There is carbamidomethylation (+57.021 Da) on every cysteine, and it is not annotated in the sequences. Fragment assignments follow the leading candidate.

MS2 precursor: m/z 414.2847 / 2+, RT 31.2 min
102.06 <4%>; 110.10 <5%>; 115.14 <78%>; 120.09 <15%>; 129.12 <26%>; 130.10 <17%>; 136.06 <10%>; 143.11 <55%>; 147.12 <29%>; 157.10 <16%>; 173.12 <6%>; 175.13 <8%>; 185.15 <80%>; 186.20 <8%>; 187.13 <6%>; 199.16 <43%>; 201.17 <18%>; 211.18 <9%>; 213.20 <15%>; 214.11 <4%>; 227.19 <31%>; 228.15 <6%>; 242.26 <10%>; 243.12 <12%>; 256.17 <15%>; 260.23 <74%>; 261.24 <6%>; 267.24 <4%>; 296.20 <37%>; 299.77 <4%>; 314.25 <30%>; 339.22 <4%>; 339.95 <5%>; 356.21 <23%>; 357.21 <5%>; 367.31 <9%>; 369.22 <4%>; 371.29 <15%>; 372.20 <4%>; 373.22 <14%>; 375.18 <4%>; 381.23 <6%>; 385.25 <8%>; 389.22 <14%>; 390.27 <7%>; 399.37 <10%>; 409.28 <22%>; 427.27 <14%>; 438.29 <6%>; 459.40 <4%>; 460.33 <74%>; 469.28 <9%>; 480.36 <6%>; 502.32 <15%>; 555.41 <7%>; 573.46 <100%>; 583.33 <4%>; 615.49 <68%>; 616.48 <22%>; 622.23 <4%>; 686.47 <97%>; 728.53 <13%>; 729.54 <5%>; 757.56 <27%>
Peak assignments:
mz,ion
129.12,y(1)-H2O
147.12,y(1)
185.15,a(2)
213.20,b(2)
242.26,y(2)-H2O
260.23,y(2)
371.29,y(3)-H2O
389.22,y(3)
502.32,y(4)
615.49,y(5)
616.48,y(5)+i
728.53,y(6)
729.54,y(6)+i
Candidate peptides: {"VILLELK": "99%"}
Molecular formula: C40H74N8O10
Monoisotopic mass: 826.5528 Da
Intensity explained: 30%
Bond coverage: 6 of 6
Protein match: Succinate dehydrogenase (Nmar_0260, A9A328)
Position in protein: 72-78
Organism: Nitrosopumilus maritimus

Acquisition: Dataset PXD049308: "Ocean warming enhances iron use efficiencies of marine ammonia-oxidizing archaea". Species: Nitrosopumilus maritimus SCM1. Recorded for this sample: strain: SCM1; material: whole cells; medium: trace metal clean medium with 1 mM ammonia. The peptides come from proteins digested with trypsin. MS used: Orbitrap Fusion. Fragment masses are of low resolution, good to about 0.5 m/z.